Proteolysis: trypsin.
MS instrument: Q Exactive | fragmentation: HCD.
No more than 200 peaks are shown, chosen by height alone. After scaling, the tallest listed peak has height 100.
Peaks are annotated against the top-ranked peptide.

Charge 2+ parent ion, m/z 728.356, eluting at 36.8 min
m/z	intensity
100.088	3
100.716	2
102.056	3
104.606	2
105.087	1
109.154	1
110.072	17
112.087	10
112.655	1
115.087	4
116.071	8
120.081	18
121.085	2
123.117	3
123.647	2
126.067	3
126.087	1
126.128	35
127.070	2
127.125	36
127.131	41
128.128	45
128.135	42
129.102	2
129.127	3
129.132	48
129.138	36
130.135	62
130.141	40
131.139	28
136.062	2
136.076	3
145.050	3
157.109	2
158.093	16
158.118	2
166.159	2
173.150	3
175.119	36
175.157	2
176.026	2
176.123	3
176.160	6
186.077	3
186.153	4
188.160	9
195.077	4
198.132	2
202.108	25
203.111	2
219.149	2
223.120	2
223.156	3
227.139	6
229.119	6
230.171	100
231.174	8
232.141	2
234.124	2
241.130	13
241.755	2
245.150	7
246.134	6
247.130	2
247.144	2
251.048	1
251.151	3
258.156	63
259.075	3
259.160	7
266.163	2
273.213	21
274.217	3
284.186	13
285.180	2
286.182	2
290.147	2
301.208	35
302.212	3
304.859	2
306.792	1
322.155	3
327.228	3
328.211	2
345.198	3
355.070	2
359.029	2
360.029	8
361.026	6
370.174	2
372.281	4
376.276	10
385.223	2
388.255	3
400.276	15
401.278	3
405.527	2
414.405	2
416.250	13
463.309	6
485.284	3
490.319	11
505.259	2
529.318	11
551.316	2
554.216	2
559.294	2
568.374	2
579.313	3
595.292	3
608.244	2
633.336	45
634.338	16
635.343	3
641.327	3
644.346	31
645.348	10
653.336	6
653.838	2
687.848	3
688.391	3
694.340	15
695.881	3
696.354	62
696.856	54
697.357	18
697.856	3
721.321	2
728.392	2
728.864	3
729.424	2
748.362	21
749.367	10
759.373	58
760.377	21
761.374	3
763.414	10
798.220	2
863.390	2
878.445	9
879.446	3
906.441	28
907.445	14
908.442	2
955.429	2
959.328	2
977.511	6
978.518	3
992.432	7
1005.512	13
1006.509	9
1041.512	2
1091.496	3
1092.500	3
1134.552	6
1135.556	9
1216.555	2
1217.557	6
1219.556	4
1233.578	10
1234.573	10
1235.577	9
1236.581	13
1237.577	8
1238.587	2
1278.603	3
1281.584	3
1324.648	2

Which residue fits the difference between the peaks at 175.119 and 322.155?
The separation is 147.036, consistent with methionine (M) with oxidation at residue mass 147.035.

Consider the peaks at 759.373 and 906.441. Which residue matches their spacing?
Gap 147.068: phenylalanine (F), residue mass 147.068.

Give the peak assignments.
y1+ +R at 175.119, y2+ +M[Oxidation] at 322.155, b1+ +[TMT6plex]-A at 301.208, b2+ +V at 400.276, b3+ +E at 529.318, b4+ +D at 644.346, b5+ +D at 759.373, b6+ +F at 906.441, b7+ +V at 1005.512, b8+ +E at 1134.552, b9+ +M[Oxidation] at 1281.584, y1-H2O+ at 157.109, y1-NH3+ at 158.093, y2-CH4SO+ at 258.156, y5-CH4SO+ at 633.336, y6-CH4SO+ at 748.362, y7-CH4SO+ at 863.390, y8-CH4SO+ at 992.432, y9-CH4SO+ at 1091.496, a1+ at 273.213, a2+ at 372.281, a6+ at 878.445, a7+ at 977.511, precursor-CH4SO++ at 696.354, E immonium at 102.056, R-NH3 immonium at 112.087, F immonium at 120.081, cleaved tag at 230.171, tag reporter at 126.128, tag reporter at 127.125, tag reporter at 127.131, tag reporter at 128.128, tag reporter at 128.135, tag reporter at 129.127, tag reporter at 129.132, tag reporter at 129.138, tag reporter at 130.135, tag reporter at 130.141, tag reporter at 131.139, F immonium iso1 at 121.085, y1+ iso1 at 176.123, cleaved tag iso1 at 231.174, y2-CH4SO+ iso1 at 259.160, a1+ iso1 at 274.217, b1+ iso1 at 302.212, b2+ iso1 at 401.278, y5-CH4SO+ iso1 at 634.338, y5-CH4SO+ iso2 at 635.343, b4+ iso1 at 645.348, precursor-CH4SO++ iso1 at 696.856, precursor-CH4SO++ iso2 at 697.357, precursor-CH4SO++ iso3 at 697.856, y6-CH4SO+ iso1 at 749.367, b5+ iso1 at 760.377, b5+ iso2 at 761.374, a6+ iso1 at 879.446, b6+ iso1 at 907.445, b6+ iso2 at 908.442, a7+ iso1 at 978.518, b7+ iso1 at 1006.509, y9-CH4SO+ iso1 at 1092.500

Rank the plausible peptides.
[TMT6plex]-AVEDDFVEM[Oxidation]R
Est. probability: 99%

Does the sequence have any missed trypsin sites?
Zero.

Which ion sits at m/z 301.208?
m/z 301.208 corresponds to b1+, i.e. the first residue (A), charge 1+.

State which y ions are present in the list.
y1 and y2.